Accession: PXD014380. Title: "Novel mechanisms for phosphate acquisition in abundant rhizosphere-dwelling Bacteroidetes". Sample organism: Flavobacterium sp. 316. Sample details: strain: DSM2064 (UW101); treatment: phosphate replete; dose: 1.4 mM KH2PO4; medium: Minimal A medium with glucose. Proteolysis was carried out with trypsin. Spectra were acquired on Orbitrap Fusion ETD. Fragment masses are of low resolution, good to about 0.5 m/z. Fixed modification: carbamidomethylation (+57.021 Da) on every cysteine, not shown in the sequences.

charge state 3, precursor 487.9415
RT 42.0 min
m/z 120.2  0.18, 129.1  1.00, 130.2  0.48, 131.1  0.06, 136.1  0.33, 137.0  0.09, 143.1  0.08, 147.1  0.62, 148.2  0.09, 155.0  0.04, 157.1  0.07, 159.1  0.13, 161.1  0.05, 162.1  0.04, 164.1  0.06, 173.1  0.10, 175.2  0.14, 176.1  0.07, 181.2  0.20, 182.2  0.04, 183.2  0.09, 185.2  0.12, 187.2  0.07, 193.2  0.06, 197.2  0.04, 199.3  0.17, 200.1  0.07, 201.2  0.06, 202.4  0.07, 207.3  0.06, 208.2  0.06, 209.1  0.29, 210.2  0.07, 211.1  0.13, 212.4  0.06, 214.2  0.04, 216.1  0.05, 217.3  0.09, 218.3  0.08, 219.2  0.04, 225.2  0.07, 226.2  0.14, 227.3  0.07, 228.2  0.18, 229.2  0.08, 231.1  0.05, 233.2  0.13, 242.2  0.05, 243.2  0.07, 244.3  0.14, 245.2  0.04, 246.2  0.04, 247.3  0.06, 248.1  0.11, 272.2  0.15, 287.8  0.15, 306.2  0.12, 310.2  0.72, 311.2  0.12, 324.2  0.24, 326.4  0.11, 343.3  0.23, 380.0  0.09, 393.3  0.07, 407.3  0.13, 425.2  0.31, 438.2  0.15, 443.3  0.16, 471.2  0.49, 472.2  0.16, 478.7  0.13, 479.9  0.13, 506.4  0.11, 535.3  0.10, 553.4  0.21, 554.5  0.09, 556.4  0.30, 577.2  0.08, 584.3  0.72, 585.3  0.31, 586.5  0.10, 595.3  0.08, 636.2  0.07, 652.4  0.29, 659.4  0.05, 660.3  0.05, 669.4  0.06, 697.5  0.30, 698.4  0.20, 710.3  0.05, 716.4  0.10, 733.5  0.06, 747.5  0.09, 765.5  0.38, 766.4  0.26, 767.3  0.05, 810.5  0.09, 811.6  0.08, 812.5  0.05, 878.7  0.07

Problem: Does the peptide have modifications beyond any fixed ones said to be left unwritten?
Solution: No, none to report.

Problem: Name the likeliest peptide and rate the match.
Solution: HADFLILVKDYK
Estimated probability: 0.99

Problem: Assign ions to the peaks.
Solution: {"120.2": "immonium F", "129.1": "y1-18", "136.1": "immonium Y", "147.1": "y1", "181.2": "a2", "209.1": "b2", "306.2": "b3-18", "310.2": "y2", "324.2": "b3", "407.3": "y3-18", "425.2": "y3", "443.3": "a4", "471.2": "b4", "472.2": "b4 isotope", "535.3": "y4-18", "553.4": "y4", "554.5": "y4 isotope", "584.3": "b5", "585.3": "b5 isotope", "652.4": "y5", "697.5": "b6", "765.5": "y6", "810.5": "b7", "878.7": "y7"}

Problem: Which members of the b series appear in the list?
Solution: b2, b3, b4, b5, b6 and b7.